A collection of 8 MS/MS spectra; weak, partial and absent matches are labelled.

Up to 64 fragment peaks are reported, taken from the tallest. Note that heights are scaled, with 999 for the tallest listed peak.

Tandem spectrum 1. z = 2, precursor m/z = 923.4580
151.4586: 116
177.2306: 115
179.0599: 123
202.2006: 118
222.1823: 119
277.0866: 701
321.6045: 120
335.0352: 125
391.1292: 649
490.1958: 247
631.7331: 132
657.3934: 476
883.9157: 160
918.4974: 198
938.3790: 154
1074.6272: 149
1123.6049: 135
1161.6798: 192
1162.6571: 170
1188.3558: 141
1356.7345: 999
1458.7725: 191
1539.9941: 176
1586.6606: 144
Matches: {"M(ox)ENVPNNIFNPVNISK": "fairly confident, 90%"}
Error: -4.1 ppm; Order not shown by the fragments: M1-E2, P5-I8, F9-N10, P11-K16
Labelled peaks: 277.0866 [b2] | 391.1292 [b3] | 490.1958 [b4] | 657.3934 [y6] | 918.4974 [y8] | 1356.7345 [y12]

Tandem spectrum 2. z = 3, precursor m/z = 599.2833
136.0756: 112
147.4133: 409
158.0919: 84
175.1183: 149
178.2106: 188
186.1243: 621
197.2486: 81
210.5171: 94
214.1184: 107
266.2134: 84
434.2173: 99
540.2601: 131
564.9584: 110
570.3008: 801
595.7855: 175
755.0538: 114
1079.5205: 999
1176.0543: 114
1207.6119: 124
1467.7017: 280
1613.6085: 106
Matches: {"NVDPYQPQHDQLADR": "fairly confident, 90%"}
Error: -0.3 ppm; Order not shown by the fragments: N1-V2, P4-Q6, P7-D14
Labelled peaks: 136.0756 [Imm-Y] | 158.0919 [y1-NH3] | 175.1183 [y1] | 186.1243 [a2] | 214.1184 [b2] | 540.2601 [y9²⁺] | 595.7855 [y10-NH3²⁺] | 1079.5205 [y9] | 1467.7017 [y12]

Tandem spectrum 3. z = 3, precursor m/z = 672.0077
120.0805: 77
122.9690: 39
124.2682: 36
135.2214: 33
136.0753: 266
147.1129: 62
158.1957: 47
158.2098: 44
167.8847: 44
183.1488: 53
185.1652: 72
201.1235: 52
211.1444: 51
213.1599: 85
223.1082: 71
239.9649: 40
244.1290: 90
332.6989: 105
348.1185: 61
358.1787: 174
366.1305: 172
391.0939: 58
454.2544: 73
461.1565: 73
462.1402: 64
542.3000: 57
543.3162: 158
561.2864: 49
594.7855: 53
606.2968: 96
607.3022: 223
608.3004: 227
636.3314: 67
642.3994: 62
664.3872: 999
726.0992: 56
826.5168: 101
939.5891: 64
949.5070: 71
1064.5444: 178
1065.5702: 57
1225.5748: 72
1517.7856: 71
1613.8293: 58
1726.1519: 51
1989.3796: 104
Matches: {"YSDLVLVC(cam)DDAVPLAAHR": "fairly confident, 90%"}
Error: +1.1 ppm; Order not shown by the fragments: Y1-D3, L4-C8, D10-V12, P13-L14, A15-R18
Labelled peaks: 136.0753 [Imm-Y] | 183.1488 [PL-CO internal] | 185.1652 [LV-CO internal] | 211.1444 [PL internal] | 213.1599 [LV internal] | 223.1082 [a2] | 332.6989 [y6²⁺] | 348.1185 [b3-H2O] | 366.1305 [b3] | 391.0939 [C(cam)DD internal] | 454.2544 [y4] | 664.3872 [y6] | 949.5070 [y9] | 1064.5444 [y10] | 1517.7856 [y14-H2O]

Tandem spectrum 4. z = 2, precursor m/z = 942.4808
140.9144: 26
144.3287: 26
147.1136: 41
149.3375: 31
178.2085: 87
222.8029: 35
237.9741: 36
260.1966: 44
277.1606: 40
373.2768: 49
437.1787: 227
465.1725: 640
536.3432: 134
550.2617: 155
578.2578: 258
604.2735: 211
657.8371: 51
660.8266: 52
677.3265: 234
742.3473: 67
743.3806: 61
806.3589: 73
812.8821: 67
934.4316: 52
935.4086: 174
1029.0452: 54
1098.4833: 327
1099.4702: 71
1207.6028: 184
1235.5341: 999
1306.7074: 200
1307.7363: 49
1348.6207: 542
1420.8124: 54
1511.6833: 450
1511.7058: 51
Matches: {"(pyro)-QSEHLVEEYHIYLLK": "confident, 99%"}
Error: +0.3 ppm; Order not shown by the fragments: Q1-H4
Labelled peaks: 147.1136 [y1] | 260.1966 [y2] | 373.2768 [y3] | 437.1787 [a4] | 465.1725 [b4] | 536.3432 [y4] | 550.2617 [a5] | 578.2578 [b5] | 677.3265 [b6] | 806.3589 [b7] | 812.8821 [b13²⁺] | 935.4086 [b8] | 1098.4833 [b9] | 1235.5341 [b10] | 1306.7074 [y10] | 1348.6207 [b11] | 1511.6833 [b12]

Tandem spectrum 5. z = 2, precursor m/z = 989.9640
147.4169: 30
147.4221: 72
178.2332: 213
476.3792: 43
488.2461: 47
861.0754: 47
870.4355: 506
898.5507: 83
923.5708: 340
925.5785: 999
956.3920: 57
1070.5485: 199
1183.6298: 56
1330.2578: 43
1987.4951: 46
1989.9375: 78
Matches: {"TAM(ox)SNM(ox)QITVPVADSEPR": "tentative, 60%"}
Labelled peaks: 488.2461 [y4] | 870.4355 [y8] | 1070.5485 [y10] | 1183.6298 [y11]

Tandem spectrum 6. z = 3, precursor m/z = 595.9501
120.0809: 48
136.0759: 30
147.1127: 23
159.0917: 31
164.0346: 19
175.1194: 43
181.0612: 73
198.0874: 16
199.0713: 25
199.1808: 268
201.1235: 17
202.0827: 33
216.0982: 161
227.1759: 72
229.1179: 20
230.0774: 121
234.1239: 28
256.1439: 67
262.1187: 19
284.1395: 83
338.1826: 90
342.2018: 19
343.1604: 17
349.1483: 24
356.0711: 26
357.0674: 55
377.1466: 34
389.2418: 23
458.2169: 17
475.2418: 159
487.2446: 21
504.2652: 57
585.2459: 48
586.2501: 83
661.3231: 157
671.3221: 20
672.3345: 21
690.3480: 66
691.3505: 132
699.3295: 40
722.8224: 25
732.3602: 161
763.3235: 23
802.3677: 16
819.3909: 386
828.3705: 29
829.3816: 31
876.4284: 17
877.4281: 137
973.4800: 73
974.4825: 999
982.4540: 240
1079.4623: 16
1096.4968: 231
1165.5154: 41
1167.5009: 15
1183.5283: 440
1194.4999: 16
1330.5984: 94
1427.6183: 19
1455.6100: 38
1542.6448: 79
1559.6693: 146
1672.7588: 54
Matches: {"LLDNFSNYSAWHYR": "confident, 99%"}
Error: +0.8 ppm; Order not shown by the fragments: none
Labelled peaks: 120.0809 [Imm-F] | 136.0759 [Imm-Y] | 159.0917 [Imm-W] | 175.1194 [y1] | 199.1808 [a2] | 201.1235 [LD-CO internal] | 202.0827 [SN internal] | 227.1759 [b2] | 229.1179 [LD internal] | 230.0774 [DN internal] | 234.1239 [NF-CO internal] | 262.1187 [NF internal] | 338.1826 [y2] | 342.2018 [b3] | 343.1604 [LDN internal] | 349.1483 [NFS internal] | 377.1466 [DNF internal] | 458.2169 [y3-NH3] | 475.2418 [y3] | 661.3231 [y4] | 672.3345 [b6-H2O] | 690.3480 [b6] | 722.8224 [y11²⁺] | 732.3602 [y5] | 802.3677 [y6-NH3] | 819.3909 [y6] | 828.3705 [y13-NH3²⁺] | 982.4540 [y7] | 1079.4623 [y8-NH3] | 1096.4968 [y8] | 1165.5154 [y9-H2O] | 1183.5283 [y9] | 1330.5984 [y10] | 1427.6183 [y11-NH3] | 1542.6448 [y12-NH3] | 1559.6693 [y12] | 1672.7588 [y13]

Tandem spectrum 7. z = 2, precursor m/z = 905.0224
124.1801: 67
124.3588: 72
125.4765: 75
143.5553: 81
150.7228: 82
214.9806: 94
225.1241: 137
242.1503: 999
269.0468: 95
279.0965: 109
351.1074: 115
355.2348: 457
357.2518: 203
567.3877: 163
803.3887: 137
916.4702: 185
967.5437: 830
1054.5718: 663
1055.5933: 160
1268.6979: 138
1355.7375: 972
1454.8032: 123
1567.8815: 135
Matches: {"LQLVSTLSPDTSPLPLK": "confident, 99%"}
Error: +0.4 ppm; Order not shown by the fragments: L1-Q2, T6-S8, P9-D10, T11-S12, P13-L14, P15-K17
Labelled peaks: 225.1241 [b2-NH3] | 242.1503 [b2] | 355.2348 [b3] | 357.2518 [y3] | 567.3877 [y5] | 967.5437 [y9] | 1054.5718 [b10] | 1268.6979 [y12] | 1355.7375 [y13] | 1454.8032 [y14] | 1567.8815 [y15]

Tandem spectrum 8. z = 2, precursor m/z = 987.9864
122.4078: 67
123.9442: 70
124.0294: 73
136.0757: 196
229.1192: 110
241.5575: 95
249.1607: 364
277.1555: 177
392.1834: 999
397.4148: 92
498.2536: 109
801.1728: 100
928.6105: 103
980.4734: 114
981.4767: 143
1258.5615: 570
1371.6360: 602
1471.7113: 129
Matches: {"YIDLVITNNNTDTTYSK": "fairly confident, 90%"}
Error: +0.0 ppm; Order not shown by the fragments: Y1-I2, L4-V5, T7-T13, T14-K17
Labelled peaks: 136.0757 [Imm-Y] | 229.1192 [ID internal] | 249.1607 [a2] | 277.1555 [b2] | 392.1834 [b3] | 498.2536 [y4] | 1258.5615 [y11] | 1371.6360 [y12]

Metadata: The study's record names Spodoptera frugiperda and Trichoplusia ni. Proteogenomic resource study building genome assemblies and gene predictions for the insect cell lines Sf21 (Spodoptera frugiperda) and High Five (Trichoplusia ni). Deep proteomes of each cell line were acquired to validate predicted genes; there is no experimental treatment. The protease here was trypsin. Peaks come from MaxQuant's processed lists, in which most multiply charged fragments are given as 1+.